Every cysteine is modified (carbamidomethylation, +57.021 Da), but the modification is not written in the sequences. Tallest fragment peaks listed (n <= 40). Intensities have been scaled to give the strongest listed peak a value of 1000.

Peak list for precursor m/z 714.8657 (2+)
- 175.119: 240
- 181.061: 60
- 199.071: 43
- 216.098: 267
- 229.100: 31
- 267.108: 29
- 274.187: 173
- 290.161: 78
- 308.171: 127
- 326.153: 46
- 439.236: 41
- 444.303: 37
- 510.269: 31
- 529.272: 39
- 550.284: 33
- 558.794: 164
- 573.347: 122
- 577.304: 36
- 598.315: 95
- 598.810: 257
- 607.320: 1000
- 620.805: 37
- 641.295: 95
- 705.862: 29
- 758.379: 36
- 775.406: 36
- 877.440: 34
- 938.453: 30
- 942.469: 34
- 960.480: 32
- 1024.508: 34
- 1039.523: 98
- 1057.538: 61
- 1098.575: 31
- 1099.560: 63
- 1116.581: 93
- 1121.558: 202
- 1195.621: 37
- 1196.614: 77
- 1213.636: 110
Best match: SQPPMISDELRR
Probability: 99%
Modifications: none
Formula: C59H101N19O20S
Bond coverage: 7 of 11
Protein match: NYN domain-containing protein (SPO3206, Q5LNJ8)
Observed mass: 1427.717 Da
Order taken from the database: S1-Q2, M5-I6, S7-D8, L10-R11
Assigned peaks:
175.119	y1
199.071	b2-NH3
216.098	b2
229.100	internal-PM
326.153	internal-PPM
439.236	internal-PPMI
444.303	y3
510.269	y8++
550.284	y9-NH3++
558.794	y9++
573.347	y4
598.315	y10-H2O++
598.810	y10-NH3++
607.320	y10++
641.295	internal-PPMISD
705.862	prec-H2O++
758.379	y6-NH3
775.406	y6
1098.575	y9-H2O
1099.560	y9-NH3
1116.581	y9
1195.621	y10-H2O
1196.614	y10-NH3
1213.636	y10
Another precursor seems to contribute: AVHPFSSGSGLDVR/2 at m/z 714.86, with y2 274.187, b3 308.171, y9 877.440, y10 1024.508, y11 1121.558

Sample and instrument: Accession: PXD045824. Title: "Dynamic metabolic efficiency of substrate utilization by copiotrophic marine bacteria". Species in the dataset: Alteromonas macleodii and Ruegeria pomeroyi DSS-3. Sample details: strain: DSS-3; material: cells; medium: glucose + acetate. The proteins were cleaved with trypsin. Analysis was carried out on Orbitrap Fusion.